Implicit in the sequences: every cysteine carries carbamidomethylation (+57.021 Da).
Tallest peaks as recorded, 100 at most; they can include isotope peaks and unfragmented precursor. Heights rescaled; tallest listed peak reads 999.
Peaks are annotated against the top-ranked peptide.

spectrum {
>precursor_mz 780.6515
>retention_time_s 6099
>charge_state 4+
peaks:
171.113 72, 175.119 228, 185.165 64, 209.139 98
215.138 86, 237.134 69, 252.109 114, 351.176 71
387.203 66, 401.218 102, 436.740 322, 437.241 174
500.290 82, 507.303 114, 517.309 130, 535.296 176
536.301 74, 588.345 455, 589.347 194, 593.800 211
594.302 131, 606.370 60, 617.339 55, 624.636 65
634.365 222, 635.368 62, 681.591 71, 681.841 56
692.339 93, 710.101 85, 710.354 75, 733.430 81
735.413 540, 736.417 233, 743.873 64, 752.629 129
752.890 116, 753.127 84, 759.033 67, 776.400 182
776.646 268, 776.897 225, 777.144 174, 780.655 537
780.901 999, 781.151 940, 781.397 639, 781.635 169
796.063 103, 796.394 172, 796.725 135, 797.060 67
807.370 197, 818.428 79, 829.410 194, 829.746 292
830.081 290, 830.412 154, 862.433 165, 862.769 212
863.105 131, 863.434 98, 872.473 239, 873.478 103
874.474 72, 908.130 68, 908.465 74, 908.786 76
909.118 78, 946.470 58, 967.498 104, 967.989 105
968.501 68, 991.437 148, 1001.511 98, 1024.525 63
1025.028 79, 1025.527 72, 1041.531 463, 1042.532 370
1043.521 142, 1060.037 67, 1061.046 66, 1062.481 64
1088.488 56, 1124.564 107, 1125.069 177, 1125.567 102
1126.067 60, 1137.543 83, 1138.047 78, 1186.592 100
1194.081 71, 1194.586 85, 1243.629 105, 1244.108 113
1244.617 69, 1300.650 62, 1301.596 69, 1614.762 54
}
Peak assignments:
175.119: y1 +R
517.309: y4 +QTI
588.345: y5 +A
735.413: y6 +F
872.473: y7 +H
436.740: y7++
1001.511: y8 +E
1186.592: y11 +GGA
593.800: y11++
624.636: y17+++
1137.543: y21++
1194.081: y22++ +I
796.394: y22+++
1243.629: y23++ +V
829.410: y23+++
862.433: y24+++ +V
908.130: y25+++ +H
171.113: b2 +LG
535.296: b5 +LNH
634.365: b6 +V
733.430: b7 +V
967.498: b18++
1024.525: b20++ +GG
1060.037: b21++ +A
1124.564: b22++ +E
500.290: y4-NH3
617.339: b6-NH3
507.303: a5
606.370: a6
776.400: precursor-NH3++++
780.655: precursor++++
209.139: int. HV-CO
215.138: int. IT
237.134: int. HV
252.109: int. NH
351.176: int. NHV
437.241: y7++ iso1
536.301: b5 iso1
589.347: y5 iso1
594.302: y11++ iso1
635.368: b6 iso1
736.417: y6 iso1
776.646: precursor-NH3++++ iso1
776.897: precursor-NH3++++ iso2
777.144: precursor-NH3++++ iso3
780.901: precursor++++ iso1
781.151: precursor++++ iso2
781.397: precursor++++ iso3
796.725: y22+++ iso1
797.060: y22+++ iso2
829.746: y23+++ iso1
830.081: y23+++ iso2
830.412: y23+++ iso3
862.769: y24+++ iso1
863.105: y24+++ iso2
863.434: y24+++ iso3
873.478: y7 iso1
874.474: y7 iso2
908.465: y25+++ iso1
1025.028: b20++ iso1
1025.527: b20++ iso2
1125.069: b22++ iso1
1125.567: b22++ iso2
1126.067: b22++ iso3
1138.047: y21++ iso1
1194.586: y22++ iso1
What it could be:
- LGLNHVVITSVDRDDLADGGAEHFAQTIR (99%)
Modified residues: none
Precursor mass error: -0.9 ppm
Intensity explained: 77%
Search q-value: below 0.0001
Protein's organism: Ruegeria pomeroyi

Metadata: Species in the dataset: Alteromonas macleodii and Ruegeria pomeroyi DSS-3. Conditions of this sample: strain: DSS-3; material: cells; medium: acetate. Cleavage enzyme: trypsin. Instrument = Orbitrap Fusion.